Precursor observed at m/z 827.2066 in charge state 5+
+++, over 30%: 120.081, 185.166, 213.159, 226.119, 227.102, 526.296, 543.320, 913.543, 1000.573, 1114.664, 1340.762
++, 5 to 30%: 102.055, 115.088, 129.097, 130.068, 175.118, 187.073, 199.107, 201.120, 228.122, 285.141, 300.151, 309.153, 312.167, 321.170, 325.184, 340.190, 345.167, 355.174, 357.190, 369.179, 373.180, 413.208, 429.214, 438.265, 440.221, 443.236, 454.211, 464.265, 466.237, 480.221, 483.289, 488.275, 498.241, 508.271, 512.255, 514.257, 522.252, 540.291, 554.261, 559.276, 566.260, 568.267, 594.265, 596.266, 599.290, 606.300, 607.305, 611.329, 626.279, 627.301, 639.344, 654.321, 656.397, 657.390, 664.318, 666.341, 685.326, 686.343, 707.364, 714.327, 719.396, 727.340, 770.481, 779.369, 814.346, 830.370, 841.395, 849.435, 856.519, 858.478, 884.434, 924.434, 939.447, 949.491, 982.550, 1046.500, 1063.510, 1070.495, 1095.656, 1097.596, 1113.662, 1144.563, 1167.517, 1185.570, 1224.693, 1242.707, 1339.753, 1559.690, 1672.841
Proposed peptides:
#1 AKTHFQGNETATSGELPQVGDNLAEFNLVNTELGEVSSK [90%]
Mods: none
Chemical formula: C177H279N49O65
Monoisotopic mass: 4131.0033 Da
Precursor error: -1.6 ppm
Explained intensity: 13%
Bonds covered: 10 of 38
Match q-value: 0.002
Protein: Thiol peroxidase (tpx, Q8NRG3)
Residues: 2-40
Observed mass: 4130.997 Da
Residues the ladder does not order: A1-Q6, G7-N8, E9-A11, T12-E15, L16-V19, D21-V29, T31-E32, G34-K39
Labelled peaks: [(120.08, "immonium F"), (719.40, "y7"), (685.33, "b20+++"), (102.06, "immonium E"), (498.24, "b9-H2O++"), (466.24, "y9-H2O++"), (666.34, "b19+++"), (357.19, "b6++"), (1185.57, "b11"), (606.30, "y6"), (1672.84, "y32-H2O++"), (949.49, "y9"), (1063.51, "y10"), (1559.69, "b15"), (884.43, "b8"), (1046.50, "y10-NH3"), (1144.56, "y11-H2O")]
Probable second peptide in the scan: LVTPELSGSLLPGITR, charge 2, m/z 826.98; its peaks: y1 175.12, b2 213.16, y5 543.32, y8 856.52, y9 913.54, y10 1000.57, y11 1113.66, y12 1242.71, y13 1339.75

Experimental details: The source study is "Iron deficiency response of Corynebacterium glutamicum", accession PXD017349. Sample origin: Corynebacterium glutamicum ATCC 13032. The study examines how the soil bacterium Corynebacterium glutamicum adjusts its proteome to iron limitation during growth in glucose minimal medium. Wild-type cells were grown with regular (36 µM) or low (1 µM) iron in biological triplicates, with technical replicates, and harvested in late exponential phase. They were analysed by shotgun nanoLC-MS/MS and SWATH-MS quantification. Sample conditions: strain: ATCC 13032; genotype: wild type; material: cells; medium: glucose minimal medium; time: late exponential phase; treatment: regular iron; dose: 36 µM iron. The digest was prepared with trypsin. Data acquired on TripleTOF 6600.